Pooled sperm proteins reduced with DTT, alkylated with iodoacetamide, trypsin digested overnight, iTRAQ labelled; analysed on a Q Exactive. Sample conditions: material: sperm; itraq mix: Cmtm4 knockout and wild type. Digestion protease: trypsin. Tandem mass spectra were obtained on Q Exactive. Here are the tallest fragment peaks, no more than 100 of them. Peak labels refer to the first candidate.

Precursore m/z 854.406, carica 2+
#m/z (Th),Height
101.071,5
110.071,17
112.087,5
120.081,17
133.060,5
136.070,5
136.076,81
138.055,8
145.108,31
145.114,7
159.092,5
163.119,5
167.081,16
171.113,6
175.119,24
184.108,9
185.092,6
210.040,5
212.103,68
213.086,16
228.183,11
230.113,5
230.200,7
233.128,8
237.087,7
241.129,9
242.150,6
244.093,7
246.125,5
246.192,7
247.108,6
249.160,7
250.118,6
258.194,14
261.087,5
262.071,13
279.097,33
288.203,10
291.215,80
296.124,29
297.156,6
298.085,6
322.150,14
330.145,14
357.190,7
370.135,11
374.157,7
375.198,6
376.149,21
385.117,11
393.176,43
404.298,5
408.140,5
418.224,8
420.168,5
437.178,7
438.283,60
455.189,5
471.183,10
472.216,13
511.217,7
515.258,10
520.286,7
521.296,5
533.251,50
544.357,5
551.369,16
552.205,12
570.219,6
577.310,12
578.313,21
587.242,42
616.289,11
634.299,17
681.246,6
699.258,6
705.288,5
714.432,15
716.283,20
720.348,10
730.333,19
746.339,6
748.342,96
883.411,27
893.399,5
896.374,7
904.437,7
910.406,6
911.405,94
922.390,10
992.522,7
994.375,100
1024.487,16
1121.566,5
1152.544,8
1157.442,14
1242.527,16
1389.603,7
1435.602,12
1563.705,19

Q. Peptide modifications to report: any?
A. Yes; acetylation on the N-terminus and an iTRAQ 4-plex tag on K12.

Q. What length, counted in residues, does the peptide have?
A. It contains 12 residues.

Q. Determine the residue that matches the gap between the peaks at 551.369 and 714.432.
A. Subtraction gives 163.063, which matches the residue mass of tyrosine (Y) (163.063).

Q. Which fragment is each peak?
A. {"y(1)": 291.215, "y(2)": 438.283, "y(3)": 551.369, "y(4)": 714.432, "y(6)": 992.522, "y(7)": 1121.566, "b(3)": 357.190, "b(4)": 472.216, "b(5)": 587.242, "b(6)": 716.283, "b(8)": 994.375, "b(9)": 1157.442, "b(4)-NH3": 455.189, "b(5)-NH3": 570.219, "b(6)-NH3": 699.258, "int. DEY": 408.140, "imm. R-NH3": 112.087, "imm. F": 120.081, "imm. Y": 136.076, "cleaved tag": 145.108}

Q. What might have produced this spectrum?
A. {"[+42.0106]-GTRDDEYDYLFK[+144.1021]": "firm"}

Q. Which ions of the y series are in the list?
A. y1, y2, y3, y4, y6 and y7.